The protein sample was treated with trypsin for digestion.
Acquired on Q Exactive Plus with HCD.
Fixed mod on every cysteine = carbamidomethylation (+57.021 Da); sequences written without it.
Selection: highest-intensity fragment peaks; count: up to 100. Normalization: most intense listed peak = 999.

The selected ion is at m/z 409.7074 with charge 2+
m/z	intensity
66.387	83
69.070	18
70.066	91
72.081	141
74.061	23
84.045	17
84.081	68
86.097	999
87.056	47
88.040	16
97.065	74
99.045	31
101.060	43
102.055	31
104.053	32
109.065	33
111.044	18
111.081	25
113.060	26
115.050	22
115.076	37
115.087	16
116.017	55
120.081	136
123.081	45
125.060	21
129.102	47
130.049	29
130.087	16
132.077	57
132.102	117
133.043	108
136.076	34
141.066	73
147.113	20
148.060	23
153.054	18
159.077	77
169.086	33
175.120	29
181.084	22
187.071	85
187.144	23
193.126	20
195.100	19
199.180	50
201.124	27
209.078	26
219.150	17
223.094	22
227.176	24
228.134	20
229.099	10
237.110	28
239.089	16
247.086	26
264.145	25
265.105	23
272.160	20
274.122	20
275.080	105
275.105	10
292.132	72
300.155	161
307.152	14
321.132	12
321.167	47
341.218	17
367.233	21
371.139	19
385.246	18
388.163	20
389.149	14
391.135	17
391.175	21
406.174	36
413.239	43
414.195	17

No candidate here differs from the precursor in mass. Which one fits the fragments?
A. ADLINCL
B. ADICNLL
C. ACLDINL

ADLINCL, option A.

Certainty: 90%
Ions assigned: y1 (132.102); y2 (292.132); y3 (406.174); b2 (187.071); b3 (300.155); b4 (413.239); y2-H2O (274.122); y3-H2O (388.163); y3-NH3 (389.149); a2 (159.077); a3 (272.160); a4 (385.246); internal LI-CO (199.180); internal LI (227.176); internal IN (228.134); internal NC-CO (247.086); internal NC (275.080); internal LIN (341.218); Imm-L/I (86.097); Imm-N (87.056); Imm-D (88.040); Imm-C(cam) (133.043)